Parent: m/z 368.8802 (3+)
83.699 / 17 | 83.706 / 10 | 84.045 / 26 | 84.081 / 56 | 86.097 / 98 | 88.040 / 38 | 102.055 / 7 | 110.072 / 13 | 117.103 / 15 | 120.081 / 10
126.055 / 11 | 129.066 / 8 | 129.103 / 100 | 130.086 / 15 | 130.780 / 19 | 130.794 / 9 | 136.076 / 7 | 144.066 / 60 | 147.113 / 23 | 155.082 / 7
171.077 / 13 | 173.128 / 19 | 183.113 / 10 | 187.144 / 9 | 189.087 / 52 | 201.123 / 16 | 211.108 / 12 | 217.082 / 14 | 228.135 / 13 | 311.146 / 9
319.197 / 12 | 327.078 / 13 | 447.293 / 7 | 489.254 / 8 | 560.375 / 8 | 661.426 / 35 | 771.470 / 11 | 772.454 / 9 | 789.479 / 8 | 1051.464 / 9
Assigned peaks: 147.113 is y1; 319.197 is y3; 447.293 is y4; 560.375 is y5; 661.426 is y6; 789.479 is y7; 217.082 is b2; 129.103 is y1-H2O; 130.086 is y1-NH3; 201.123 is y2-NH3; 771.470 is y7-H2O; 772.454 is y7-NH3; 88.040 is a1; 189.087 is a2; 228.135 is int. VQ; 84.045 is immonium Q-NH3; 84.081 is immonium K-NH3; 86.097 is immonium L/I
Assignment: DTVQTLKTAK (very high)
Precursor mass error: +0.1 ppm
Backbone bonds with an ion: 7 of 9
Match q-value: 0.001
Source protein: S1 RNA-binding domain-containing protein 1 (SRBD1, Q8N5C6)
Protein positions: 106-115
Species: Homo sapiens

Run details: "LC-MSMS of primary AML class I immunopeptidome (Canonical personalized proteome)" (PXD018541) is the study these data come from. Sample: Homo sapiens. Experimental condition: material: leukemic blasts; clinical group: acute myeloid leukemia; extract: MHC class I peptides. The analysis was done without digesting the sample with a protease. Note that the instrument was Q Exactive HF.